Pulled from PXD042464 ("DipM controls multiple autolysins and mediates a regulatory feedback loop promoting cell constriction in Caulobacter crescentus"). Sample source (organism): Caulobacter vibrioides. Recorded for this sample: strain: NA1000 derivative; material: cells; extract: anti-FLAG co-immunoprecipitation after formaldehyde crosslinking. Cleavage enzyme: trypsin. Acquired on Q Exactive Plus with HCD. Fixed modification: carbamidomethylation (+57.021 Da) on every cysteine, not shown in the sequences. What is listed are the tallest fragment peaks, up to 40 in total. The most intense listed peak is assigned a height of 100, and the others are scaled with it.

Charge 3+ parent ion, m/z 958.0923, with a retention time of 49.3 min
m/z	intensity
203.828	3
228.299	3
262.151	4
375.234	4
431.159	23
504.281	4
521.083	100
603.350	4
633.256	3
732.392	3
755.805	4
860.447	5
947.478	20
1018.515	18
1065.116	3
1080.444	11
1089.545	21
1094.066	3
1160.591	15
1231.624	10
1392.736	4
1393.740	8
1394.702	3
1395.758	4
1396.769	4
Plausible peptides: {"ISSSEEFEGNPM(ox)ADMAAAASQEVELSR": 0.80, "ISSSEEFEGNPMADM(ox)AAAASQEVELSR": 0.10}
Too few site-determining ions to place the modification firmly.
From protein: TonB accessory protein exbB (exbB, A0A0H3CAE9)
Organism: Caulobacter vibrioides
Fragment matches for the first candidate: {"431.159": "int(PM(ox)AD)", "1089.545": "y10", "947.478": "y8", "1018.515": "y9", "1160.591": "y11", "1080.444": "b10", "1231.624": "y12", "860.447": "y7", "262.151": "y2", "603.350": "y5", "375.234": "y3", "504.281": "y4", "732.392": "y6"}